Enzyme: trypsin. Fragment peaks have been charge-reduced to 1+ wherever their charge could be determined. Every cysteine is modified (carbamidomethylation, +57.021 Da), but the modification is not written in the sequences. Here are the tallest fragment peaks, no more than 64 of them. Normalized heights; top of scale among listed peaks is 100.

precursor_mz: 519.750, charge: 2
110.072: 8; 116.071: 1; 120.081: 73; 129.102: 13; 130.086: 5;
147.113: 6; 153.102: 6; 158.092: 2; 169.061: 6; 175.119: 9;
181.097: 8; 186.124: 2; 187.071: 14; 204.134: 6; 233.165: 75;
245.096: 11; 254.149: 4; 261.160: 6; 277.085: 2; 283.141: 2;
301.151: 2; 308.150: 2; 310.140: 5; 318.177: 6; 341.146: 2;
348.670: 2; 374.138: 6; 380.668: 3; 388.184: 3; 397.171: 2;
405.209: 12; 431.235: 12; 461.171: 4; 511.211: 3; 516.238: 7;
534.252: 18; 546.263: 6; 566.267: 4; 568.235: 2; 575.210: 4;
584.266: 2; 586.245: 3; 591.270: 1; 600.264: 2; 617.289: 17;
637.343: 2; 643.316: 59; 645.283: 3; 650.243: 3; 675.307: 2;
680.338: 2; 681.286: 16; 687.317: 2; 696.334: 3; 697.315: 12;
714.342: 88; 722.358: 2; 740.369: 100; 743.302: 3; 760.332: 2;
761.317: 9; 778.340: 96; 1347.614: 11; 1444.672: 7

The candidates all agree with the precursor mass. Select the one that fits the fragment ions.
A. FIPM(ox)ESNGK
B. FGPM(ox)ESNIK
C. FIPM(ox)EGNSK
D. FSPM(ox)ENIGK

A fits best. Count the b and y ions that match: 9 for A, 1 for B, 7 for C and 2 for D.

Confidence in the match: 99%
Fragment ions: 147.113 y1, 204.134 y2, 318.177 y3, 405.209 y4, 534.252 y5, 681.286 y6, 341.146 y6++, 778.340 y7, 261.160 b2, 129.102 y1-H2O, 130.086 y1-NH3, 186.124 y2-H2O, 301.151 y3-NH3, 388.184 y4-NH3, 516.238 y5-H2O, 617.289 y6-CH4SO, 714.342 y7-CH4SO, 760.332 y7-H2O, 761.317 y7-NH3, 380.668 y7-H2O++, 233.165 a2, 245.096 internal PM(ox), 277.085 internal M(ox)E, 374.138 internal PM(ox)E, 461.171 internal PM(ox)ES, 575.210 internal PM(ox)ESN, 120.081 imm. F